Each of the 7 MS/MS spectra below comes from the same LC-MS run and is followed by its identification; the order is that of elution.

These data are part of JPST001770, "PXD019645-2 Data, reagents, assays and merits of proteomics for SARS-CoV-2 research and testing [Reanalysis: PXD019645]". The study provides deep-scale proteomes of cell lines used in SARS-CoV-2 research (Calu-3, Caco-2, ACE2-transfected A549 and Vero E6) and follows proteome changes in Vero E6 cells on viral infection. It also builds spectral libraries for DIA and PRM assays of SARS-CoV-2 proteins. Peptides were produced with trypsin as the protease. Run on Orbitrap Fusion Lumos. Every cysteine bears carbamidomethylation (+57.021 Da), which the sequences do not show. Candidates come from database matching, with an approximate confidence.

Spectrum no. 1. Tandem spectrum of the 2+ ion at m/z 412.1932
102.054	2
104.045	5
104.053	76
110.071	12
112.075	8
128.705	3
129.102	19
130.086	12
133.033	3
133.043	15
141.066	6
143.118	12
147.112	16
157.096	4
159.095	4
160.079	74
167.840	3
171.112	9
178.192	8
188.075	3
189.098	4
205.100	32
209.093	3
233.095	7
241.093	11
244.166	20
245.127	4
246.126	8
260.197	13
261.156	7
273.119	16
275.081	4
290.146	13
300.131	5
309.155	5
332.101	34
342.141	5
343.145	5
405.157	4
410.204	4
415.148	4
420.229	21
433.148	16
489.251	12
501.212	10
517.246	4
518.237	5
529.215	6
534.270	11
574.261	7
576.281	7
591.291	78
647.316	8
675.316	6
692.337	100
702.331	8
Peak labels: y(1) at 147.112 | y(2) at 260.197 | y(3) at 420.229 | y(4) at 534.270 | y(5) at 591.291 | y(6) at 692.337 | b(2) at 233.095 | y(1)-H2O at 129.102 | y(1)-NH3 at 130.086 | y(4)-NH3 at 517.246 | y(5)-NH3 at 574.261 | y(6)-NH3 at 675.316 | a(2) at 205.100 | internal-TGN at 273.119 | internal-NC at 275.081 | internal-GNC at 332.101 | internal-TGNC at 433.148 | Imm-M at 104.053 | Imm-C(cam) at 133.043
Proposed peptide: MTGNCLK (firm)
Calculated mass: 822.3728 Da; Precursor mass error: -1.1 ppm; Share of listed intensity explained: 61%; Bond coverage: 6 of 6; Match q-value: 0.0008

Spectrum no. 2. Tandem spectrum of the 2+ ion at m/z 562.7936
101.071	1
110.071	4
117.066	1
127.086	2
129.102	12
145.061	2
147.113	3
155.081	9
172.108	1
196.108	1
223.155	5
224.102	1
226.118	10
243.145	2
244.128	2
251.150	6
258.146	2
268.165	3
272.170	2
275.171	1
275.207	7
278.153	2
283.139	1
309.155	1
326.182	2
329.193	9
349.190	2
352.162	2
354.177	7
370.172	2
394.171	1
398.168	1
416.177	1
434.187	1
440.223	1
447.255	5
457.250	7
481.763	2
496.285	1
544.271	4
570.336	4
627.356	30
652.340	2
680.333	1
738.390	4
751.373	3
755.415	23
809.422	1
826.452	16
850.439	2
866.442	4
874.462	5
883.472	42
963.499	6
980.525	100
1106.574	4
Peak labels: y(2) at 272.170 | y(3) at 329.193 | y(4) at 457.250 | y(5) at 570.336 | y(6) at 627.356 | y(7) at 755.415 | y(8) at 826.452 | y(9) at 883.472 | y(10) at 980.525 | b(2) at 145.061 | b(5) at 370.172 | y(4)-NH3 at 440.223 | y(7)-NH3 at 738.390 | y(8)-NH3 at 809.422 | y(9)-NH3 at 866.442 | y(10)-NH3 at 963.499 | b(3)-H2O at 224.102 | b(5)-H2O at 352.162 | a(2) at 117.066 | internal-PG-CO at 127.086 | internal-PG at 155.081 | internal-PGA at 226.118 | internal-QGP at 283.139 | internal-PGAQ at 354.177 | Imm-Q at 101.071
Proposed peptide: GSPGAQGLQGPR (firm)
Calculated mass: 1123.5734 Da; Precursor mass error: -0.7 ppm; Share of listed intensity explained: 76%; Bond coverage: 9 of 11; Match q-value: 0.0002

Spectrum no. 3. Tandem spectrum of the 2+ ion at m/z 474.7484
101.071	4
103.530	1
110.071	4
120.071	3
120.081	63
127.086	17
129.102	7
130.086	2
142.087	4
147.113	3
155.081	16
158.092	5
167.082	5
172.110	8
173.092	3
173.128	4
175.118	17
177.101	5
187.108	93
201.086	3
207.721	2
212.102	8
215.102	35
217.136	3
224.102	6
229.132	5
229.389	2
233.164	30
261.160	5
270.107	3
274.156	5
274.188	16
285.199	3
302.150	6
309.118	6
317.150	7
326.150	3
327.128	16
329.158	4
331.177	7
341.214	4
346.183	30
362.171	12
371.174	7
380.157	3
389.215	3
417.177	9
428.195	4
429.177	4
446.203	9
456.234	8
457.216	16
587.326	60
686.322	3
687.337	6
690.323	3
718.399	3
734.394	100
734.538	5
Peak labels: y(1) at 175.118 | y(3) at 346.183 | y(5) at 587.326 | y(6) at 734.394 | b(2) at 215.102 | b(3) at 362.171 | y(1)-NH3 at 158.092 | y(3)-NH3 at 329.158 | y(4)-H2O at 456.234 | y(4)-NH3 at 457.216 | a(2) at 187.108 | internal-FI-CO at 233.164 | internal-FI at 261.160 | internal-FIQ at 389.215 | Imm-Q at 101.071 | Imm-F at 120.081
Proposed peptide: DVFIQGNR (good)
Calculated mass: 947.4825 Da; Precursor mass error: -0.2 ppm; Share of listed intensity explained: 66%; Bond coverage: 4 of 7; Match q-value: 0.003

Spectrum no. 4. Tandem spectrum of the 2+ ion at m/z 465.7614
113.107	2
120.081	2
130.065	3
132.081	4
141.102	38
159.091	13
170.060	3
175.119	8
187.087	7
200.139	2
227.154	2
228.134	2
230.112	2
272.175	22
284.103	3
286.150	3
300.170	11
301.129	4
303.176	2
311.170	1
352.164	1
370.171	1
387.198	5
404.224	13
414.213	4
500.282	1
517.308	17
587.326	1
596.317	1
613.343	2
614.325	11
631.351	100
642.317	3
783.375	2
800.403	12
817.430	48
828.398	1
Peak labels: y(1) at 175.119 | y(2) at 303.176 | y(3) at 404.224 | y(4) at 517.308 | y(5) at 631.351 | y(6) at 817.430 | b(2) at 300.170 | b(3) at 414.213 | y(2)-NH3 at 286.150 | y(3)-NH3 at 387.198 | y(4)-NH3 at 500.282 | y(5)-H2O at 613.343 | y(5)-NH3 at 614.325 | y(6)-NH3 at 800.403 | a(2) at 272.175 | internal-NL-CO at 200.139 | internal-NL at 228.134 | internal-TQ at 230.112 | internal-WN at 301.129 | Imm-W at 159.091
Proposed peptide: IWNLTQR (firm)
Calculated mass: 929.5083 Da; Precursor mass error: -0.1 ppm; Share of listed intensity explained: 78%; Bond coverage: 6 of 6; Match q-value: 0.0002

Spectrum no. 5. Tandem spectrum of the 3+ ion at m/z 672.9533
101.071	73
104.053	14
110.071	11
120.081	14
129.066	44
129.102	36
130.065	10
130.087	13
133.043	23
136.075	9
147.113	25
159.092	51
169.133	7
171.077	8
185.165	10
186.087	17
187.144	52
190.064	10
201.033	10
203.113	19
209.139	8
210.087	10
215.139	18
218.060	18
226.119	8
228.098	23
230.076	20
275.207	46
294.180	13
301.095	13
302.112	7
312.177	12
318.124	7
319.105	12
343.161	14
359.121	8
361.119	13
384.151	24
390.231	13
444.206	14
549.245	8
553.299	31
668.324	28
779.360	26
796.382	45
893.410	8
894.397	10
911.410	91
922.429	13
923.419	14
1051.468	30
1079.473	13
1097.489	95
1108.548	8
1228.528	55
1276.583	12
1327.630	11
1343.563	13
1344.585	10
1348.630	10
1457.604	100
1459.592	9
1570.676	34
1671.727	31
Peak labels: y(1) at 147.113 | y(2) at 275.207 | y(3) at 390.231 | y(4) at 553.299 | y(5) at 668.324 | y(6) at 796.382 | y(7) at 911.410 | y(8) at 1097.489 | y(8)(2+) at 549.245 | y(9) at 1228.528 | y(10) at 1343.563 | y(11) at 1457.604 | y(12) at 1570.676 | y(13) at 1671.727 | b(2) at 129.066 | b(3) at 186.087 | y(1)-H2O at 129.102 | y(1)-NH3 at 130.087 | y(6)-NH3 at 779.360 | y(8)-H2O at 1079.473 | a(2) at 101.071 | internal-TI-CO at 187.144 | internal-GC-CO at 190.064 | internal-TI at 215.139 | internal-GC at 218.060 | internal-ND at 230.076 | internal-GCT-H2O at 301.095 | internal-WD at 302.112 | internal-MW at 318.124 | internal-GCT at 319.105 | internal-IND at 343.161 | internal-DQD at 359.121 | internal-NDM at 361.119 | internal-TIND at 444.206 | Imm-M at 104.053 | Imm-C(cam) at 133.043 | Imm-Y at 136.075 | Imm-W at 159.092
Proposed peptide: GAGCTINDMWDQDYDKK (firm)
Calculated mass: 2015.8353 Da; Precursor mass error: +1.4 ppm; Share of listed intensity explained: 78%; Bond coverage: 15 of 16; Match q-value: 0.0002

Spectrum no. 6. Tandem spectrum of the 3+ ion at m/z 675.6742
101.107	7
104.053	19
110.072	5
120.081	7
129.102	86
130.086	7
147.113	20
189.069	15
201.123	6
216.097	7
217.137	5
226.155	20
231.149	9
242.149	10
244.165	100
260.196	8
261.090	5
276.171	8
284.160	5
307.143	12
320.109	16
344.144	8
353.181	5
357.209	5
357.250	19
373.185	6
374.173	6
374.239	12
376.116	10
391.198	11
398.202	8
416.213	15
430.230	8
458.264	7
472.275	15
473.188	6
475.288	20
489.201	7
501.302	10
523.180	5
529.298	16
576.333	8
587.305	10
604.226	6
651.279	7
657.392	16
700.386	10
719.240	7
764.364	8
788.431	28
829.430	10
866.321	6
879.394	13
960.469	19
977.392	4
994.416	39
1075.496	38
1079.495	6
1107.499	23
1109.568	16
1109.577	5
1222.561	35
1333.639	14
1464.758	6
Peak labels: y(1) at 147.113 | y(2) at 307.143 | y(7) at 788.431 | y(10) at 1109.577 | y(13) at 1464.758 | b(2) at 189.069 | b(3) at 320.109 | y(1)-H2O at 129.102 | y(1)-NH3 at 130.086 | Imm-K at 101.107 | Imm-M at 104.053 | Imm-H at 110.072
Proposed peptide: MGMIQLQNPSHPTGLLCK (good)
Calculated mass: 2024.0006 Da; Precursor mass error: +0.1 ppm; Share of listed intensity explained: 25%; Bond coverage: 7 of 17; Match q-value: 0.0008

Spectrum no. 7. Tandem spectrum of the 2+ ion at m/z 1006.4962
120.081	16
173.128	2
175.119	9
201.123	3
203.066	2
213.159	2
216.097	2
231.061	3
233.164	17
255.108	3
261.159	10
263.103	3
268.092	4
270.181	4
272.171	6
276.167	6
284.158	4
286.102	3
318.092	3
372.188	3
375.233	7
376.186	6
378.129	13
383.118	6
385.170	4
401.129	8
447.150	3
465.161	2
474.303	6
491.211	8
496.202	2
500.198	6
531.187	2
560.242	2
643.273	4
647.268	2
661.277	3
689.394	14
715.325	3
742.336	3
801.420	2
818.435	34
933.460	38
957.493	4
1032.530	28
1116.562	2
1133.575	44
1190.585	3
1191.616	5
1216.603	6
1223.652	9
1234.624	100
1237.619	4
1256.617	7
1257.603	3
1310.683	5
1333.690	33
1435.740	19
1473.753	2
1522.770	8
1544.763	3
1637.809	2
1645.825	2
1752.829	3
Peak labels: y(1) at 175.119 | y(2) at 276.167 | y(3) at 375.233 | y(4) at 474.303 | y(6) at 689.394 | y(7) at 818.435 | y(8) at 933.460 | y(9) at 1032.530 | y(10) at 1133.575 | y(11) at 1234.624 | y(12) at 1333.690 | b(2) at 261.159 | b(3) at 376.186 | b(4) at 491.211 | y(10)-NH3 at 1116.562 | y(11)-H2O at 1216.603 | b(6)-H2O at 661.277 | a(2) at 233.164 | internal-TV-CO at 173.128 | internal-TV at 201.123 | internal-DS at 203.066 | internal-SQ at 216.097 | internal-DD at 231.061 | internal-FD at 263.103 | internal-DDS at 318.092 | internal-FDD at 378.129 | internal-FDDS at 465.161 | Imm-F at 120.081
Proposed peptide: LFDDSTVTTVDESQVVTR (firm)
Calculated mass: 2010.9746 Da; Precursor mass error: +1.6 ppm; Share of listed intensity explained: 73%; Bond coverage: 14 of 17; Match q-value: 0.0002